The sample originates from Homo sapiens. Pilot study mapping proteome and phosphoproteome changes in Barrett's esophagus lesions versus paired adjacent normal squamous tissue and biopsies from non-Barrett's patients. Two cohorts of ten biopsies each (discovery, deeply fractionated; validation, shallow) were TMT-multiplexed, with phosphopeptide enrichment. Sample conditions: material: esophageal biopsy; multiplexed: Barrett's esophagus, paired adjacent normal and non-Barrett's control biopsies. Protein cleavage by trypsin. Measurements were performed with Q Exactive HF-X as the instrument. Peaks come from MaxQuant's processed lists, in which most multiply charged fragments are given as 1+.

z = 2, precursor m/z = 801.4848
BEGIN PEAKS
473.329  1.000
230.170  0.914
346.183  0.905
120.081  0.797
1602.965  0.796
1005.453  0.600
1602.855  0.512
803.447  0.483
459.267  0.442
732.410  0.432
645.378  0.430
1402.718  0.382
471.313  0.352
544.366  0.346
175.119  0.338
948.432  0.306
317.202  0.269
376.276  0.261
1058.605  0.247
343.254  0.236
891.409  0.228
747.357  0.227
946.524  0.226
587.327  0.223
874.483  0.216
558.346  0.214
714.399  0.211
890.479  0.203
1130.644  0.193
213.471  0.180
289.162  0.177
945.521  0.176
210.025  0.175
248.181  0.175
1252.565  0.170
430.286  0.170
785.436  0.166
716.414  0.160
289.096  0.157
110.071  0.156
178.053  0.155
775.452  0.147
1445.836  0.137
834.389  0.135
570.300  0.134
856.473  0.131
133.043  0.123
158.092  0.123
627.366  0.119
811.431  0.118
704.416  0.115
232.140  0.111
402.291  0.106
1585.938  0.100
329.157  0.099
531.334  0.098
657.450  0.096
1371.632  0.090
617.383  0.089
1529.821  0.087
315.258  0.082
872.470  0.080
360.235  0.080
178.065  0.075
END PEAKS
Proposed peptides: {"(tmt)-SITNASAAIAPK(tmt)": 0.99}
Modified residues: a TMT 6/10/11-plex tag on the N-terminus and a TMT 6/10/11-plex tag on K12; Monoisotopic mass: 1600.9554 Da; Error: -0.2 ppm; Bonds covered: 11 of 11; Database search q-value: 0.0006; Source protein: Cytochrome P450 4F12 (CYP4F12, Q9HCS2)
Marked peaks: 230.170 [cleaved tag] | 317.202 [b1] | 376.276 [y1] | 402.291 [a2] | 430.286 [b2] | 473.329 [y2] | 531.334 [b3] | 544.366 [y3] | 617.383 [a4] | 627.366 [b4-H2O] | 645.378 [b4] | 657.450 [y4] | 716.414 [b5] | 775.452 [a6] | 785.436 [b6-H2O] | 803.447 [b6] | 856.473 [b7-H2O] | 874.483 [b7] | 945.521 [b8] | 1058.605 [b9]